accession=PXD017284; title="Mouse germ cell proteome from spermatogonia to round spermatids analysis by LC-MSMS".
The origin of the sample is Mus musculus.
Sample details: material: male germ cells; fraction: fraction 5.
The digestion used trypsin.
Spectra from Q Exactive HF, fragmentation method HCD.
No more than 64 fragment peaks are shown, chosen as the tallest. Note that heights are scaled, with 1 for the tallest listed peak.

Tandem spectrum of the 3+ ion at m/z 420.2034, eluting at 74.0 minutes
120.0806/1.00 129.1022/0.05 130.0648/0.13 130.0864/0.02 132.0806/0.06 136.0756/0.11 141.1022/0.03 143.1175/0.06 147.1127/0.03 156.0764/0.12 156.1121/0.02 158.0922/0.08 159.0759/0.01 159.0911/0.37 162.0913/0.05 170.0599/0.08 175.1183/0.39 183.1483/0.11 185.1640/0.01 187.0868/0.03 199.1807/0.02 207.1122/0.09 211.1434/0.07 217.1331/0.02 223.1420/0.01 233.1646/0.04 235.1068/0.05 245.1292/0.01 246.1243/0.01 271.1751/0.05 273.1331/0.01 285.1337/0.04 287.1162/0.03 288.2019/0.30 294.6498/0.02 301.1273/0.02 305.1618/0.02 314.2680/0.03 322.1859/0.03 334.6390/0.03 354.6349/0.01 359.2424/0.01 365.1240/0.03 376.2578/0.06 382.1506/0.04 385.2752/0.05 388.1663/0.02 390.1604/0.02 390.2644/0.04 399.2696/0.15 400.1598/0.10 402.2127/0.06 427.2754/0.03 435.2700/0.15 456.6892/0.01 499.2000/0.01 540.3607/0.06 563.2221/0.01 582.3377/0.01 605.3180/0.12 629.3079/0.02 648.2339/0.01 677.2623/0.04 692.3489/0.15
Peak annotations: 120.0806 -> Imm-F, 175.1183 -> y1, 288.2019 -> y2, 435.2700 -> y3, 136.0756 -> Imm-Y, 400.1598 -> b3, 158.0922 -> y1-NH3, 235.1068 -> a2, 271.1751 -> y2-NH3, 285.1337 -> int FH, 382.1506 -> b3-H2O, 677.2623 -> b5, 301.1273 -> int HY, 563.2221 -> b4, 582.3377 -> y4, 273.1331 -> int HY-CO
Peptide: DFHYNFFLR
ID confidence: 99%
Modified residues: none
Monoisotopic mass: 1257.5931 Da
Precursor mass error: -3.7 ppm
Matched intensity: 49%
Bonds covered: 6 of 8
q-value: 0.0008
Precursor neutral mass: 1257.588 Da
Order taken from the database: D1-H3